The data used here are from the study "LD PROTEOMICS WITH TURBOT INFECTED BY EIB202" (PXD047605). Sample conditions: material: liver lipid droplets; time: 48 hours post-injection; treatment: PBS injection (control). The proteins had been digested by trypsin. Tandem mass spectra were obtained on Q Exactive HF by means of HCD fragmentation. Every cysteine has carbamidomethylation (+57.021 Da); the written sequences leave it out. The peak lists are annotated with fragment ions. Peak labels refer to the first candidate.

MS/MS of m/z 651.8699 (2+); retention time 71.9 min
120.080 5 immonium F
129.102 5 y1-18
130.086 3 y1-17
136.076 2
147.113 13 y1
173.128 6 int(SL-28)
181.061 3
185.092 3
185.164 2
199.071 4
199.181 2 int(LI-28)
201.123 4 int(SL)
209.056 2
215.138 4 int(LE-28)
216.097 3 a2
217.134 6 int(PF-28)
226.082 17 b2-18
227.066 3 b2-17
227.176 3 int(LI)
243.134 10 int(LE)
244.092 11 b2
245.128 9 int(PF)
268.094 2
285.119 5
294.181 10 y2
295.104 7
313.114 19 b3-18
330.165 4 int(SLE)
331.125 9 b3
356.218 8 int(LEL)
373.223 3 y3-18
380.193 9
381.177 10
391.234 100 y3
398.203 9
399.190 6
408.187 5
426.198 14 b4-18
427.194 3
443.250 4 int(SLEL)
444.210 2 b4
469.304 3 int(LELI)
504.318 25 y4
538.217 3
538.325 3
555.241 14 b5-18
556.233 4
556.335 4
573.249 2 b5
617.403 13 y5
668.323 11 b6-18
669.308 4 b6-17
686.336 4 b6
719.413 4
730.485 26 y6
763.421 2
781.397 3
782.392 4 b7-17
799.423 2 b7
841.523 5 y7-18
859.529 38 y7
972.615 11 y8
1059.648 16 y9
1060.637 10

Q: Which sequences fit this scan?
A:
1) ENSLELIIPFK (confident)

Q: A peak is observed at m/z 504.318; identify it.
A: The ion at m/z 504.318 is y4, corresponding to the last 4 residues (IPFK), charge 1+.